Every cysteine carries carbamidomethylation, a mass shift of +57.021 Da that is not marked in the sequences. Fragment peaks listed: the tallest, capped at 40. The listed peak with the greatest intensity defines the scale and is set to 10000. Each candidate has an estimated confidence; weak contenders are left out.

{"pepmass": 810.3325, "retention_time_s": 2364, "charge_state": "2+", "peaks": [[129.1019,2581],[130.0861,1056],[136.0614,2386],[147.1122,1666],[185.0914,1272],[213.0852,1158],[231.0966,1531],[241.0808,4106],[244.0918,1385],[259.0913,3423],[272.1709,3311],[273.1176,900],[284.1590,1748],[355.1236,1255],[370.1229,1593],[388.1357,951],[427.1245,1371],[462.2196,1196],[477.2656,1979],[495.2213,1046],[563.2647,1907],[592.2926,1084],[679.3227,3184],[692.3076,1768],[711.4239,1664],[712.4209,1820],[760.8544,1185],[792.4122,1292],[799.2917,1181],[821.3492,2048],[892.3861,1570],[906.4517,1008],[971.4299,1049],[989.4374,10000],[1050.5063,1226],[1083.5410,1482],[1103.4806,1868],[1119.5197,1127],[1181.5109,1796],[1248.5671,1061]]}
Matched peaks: 129.1019 [y1-H2O], 130.0861 [y1-NH3], 147.1122 [y1], 231.0966 [a2], 241.0808 [b2-H2O], 244.0918 [internal EN], 259.0913 [b2], 370.1229 [b3-H2O], 388.1357 [b3], 462.2196 [y4], 495.2213 [y9^2], 563.2647 [y5], 692.3076 [y6], 821.3492 [y7], 892.3861 [y8], 971.4299 [y9-H2O], 989.4374 [y9], 1103.4806 [y10]
Assignment: Q[Deamidated]EEENPAEETGEEK
Confidence: almost certain, 99%
PTMs: deamidation on Q1 | Molecular formula: C64H98N16O33 | Error: +1.4 ppm | Bond coverage: 10 of 13

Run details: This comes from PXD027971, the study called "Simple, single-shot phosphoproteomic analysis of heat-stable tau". The study's record names Macaca mulatta and Rattus norvegicus. The digestion used trypsin. Measurements were performed with Q Exactive as the instrument.